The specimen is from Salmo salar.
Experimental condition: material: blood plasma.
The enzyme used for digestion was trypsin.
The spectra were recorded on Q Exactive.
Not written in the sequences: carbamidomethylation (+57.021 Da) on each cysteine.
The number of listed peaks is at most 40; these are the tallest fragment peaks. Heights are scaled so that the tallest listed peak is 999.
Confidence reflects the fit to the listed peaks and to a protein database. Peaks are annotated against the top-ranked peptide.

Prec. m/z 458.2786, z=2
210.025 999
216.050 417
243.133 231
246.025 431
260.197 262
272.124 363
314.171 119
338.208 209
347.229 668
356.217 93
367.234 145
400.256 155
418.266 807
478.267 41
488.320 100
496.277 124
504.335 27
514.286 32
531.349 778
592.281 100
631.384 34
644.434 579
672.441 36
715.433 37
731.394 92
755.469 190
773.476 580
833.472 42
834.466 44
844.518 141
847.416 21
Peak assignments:
- 243.133: int EL
- 260.197: y2
- 272.124: b3
- 314.171: int AEL
- 338.208: int ELL-18
- 347.229: y3
- 356.217: int ELL
- 400.256: y4-18
- 418.266: y4
- 531.349: y5
- 644.434: y6
- 755.469: y7-18
- 773.476: y7
- 844.518: y8
Candidate: AAELLASLK [99%]
Calculated mass: 914.5437 Da | Matched intensity: 66% | Bonds covered: 7 of 8 | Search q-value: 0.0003 | Protein match: Apolipoprotein B-100 (apoba, A0A1S3SQ44) | Observed mass: 914.543 Da | Order taken from the database: L8-K9